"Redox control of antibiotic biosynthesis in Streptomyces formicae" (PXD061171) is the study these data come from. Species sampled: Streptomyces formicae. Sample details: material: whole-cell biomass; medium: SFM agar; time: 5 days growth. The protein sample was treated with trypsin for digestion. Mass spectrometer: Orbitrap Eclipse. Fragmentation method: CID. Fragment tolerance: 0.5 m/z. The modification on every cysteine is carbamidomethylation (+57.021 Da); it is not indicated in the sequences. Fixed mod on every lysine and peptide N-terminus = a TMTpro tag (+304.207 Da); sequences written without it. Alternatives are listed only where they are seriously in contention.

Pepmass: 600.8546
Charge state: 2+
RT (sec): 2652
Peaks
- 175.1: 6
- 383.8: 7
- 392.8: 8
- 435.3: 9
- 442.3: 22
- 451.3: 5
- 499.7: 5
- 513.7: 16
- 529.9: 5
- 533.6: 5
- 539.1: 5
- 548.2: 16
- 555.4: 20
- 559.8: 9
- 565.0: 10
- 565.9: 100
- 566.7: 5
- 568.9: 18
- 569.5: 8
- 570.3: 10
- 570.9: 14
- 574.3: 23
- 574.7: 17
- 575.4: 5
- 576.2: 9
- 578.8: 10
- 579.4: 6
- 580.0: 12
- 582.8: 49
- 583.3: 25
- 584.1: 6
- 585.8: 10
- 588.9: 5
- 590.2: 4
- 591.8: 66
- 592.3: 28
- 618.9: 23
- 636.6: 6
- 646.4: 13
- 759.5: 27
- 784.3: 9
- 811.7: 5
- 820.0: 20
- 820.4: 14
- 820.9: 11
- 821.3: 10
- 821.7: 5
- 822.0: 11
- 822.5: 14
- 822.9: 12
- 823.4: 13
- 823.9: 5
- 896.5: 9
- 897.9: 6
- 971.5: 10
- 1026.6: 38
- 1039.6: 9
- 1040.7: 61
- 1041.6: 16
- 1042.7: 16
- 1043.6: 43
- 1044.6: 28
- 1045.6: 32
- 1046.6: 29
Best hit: HLGTAIER 99%
PTMs: only the fixed ones; Molecular formula: C46[13C]7H90N14[15N]2O15; Theoretical neutral mass: 1199.6947 Da; Mass error: -0.1 ppm; Intensity explained: 19%; Cleavages seen: 4 of 7; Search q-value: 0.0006; Taxon: Streptomyces formicae; Neutral mass: 1199.695 Da; Order not shown by the fragments: G3-A5, I6-E7
Assignments:
175.1	y1
442.3	b1
555.4	b2
591.8	precursor-18^2
646.4	y6
759.5	y7
784.3	b5
1026.6	b7